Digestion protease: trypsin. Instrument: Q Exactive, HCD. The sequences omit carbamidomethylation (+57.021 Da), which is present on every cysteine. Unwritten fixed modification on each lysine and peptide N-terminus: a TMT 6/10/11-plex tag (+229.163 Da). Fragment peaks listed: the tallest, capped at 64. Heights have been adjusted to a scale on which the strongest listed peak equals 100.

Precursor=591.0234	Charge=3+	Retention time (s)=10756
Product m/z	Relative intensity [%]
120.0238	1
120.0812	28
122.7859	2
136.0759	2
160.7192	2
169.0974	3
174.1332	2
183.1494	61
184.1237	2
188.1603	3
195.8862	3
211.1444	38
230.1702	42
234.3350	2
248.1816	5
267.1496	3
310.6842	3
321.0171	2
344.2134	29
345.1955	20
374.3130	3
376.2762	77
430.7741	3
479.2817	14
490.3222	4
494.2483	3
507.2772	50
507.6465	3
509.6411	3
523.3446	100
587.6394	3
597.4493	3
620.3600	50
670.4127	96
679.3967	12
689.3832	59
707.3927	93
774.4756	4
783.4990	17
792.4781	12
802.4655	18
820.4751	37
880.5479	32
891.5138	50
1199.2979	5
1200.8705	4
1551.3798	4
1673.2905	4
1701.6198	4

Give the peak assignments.
120.0812  F immonium
136.0759  Y immonium
169.0974  internal-AP
183.1494  internal-PL-CO
211.1444  internal-PL
230.1702  intact tag
344.2134  b(1)
376.2762  y(1)
479.2817  a(2)
507.2772  b(2)
523.3446  y(2)
620.3600  b(3)
670.4127  y(3)
679.3967  a(4)
689.3832  b(4)-H2O
707.3927  b(4)
783.4990  y(4)
792.4781  a(5)
802.4655  b(5)-H2O
820.4751  b(5)
880.5479  y(5)
891.5138  b(6)

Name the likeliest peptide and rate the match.
NYLSLAPLFFK 99%

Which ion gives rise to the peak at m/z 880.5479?
The ion observed at m/z 880.5479 is y(5). It represents the last 5 residues (PLFFK), charge 1+.

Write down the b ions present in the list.
b1, b2, b3, b4, b5 and b6.

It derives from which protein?
AP-3 complex subunit delta-1 (AP3D1, O14617), residues 217 to 227.